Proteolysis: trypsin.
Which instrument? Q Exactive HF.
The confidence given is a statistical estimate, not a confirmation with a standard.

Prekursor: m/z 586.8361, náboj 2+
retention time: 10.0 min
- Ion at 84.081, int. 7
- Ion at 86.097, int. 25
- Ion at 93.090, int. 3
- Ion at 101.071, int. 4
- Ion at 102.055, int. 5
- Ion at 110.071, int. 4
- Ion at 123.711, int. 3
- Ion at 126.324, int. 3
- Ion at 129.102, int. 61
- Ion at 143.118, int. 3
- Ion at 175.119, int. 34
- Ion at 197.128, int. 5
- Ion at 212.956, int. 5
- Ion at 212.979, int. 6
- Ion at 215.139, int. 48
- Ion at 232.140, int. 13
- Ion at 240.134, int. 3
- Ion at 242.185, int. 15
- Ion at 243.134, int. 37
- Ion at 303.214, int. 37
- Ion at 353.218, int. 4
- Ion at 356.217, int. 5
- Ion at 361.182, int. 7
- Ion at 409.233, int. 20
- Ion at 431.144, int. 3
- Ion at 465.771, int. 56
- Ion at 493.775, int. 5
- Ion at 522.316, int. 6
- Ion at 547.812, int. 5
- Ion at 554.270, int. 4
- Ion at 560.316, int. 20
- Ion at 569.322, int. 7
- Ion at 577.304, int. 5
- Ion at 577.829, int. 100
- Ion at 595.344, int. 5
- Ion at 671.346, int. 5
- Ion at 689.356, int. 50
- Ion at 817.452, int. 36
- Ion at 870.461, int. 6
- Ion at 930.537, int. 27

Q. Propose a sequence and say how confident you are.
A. EILKEQEKR 0.99

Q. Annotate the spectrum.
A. y1 +R (175.119), y2 +K (303.214), y4 +QE (560.316), y5 +E (689.356), y6 +K (817.452), y6^2 (409.233), y7 +L (930.537), y7^2 (465.771), y8^2 +I (522.316), b2 +EI (243.134), b3 +L (356.217), b7 (870.461), y5-H2O (671.346), b5-H2O (595.344), a1 (102.055), a2 (215.139), p-H2O^2 (577.829), LK internal (242.185), immonium K-NH3 (84.081), immonium L/I (86.097), immonium Q (101.071)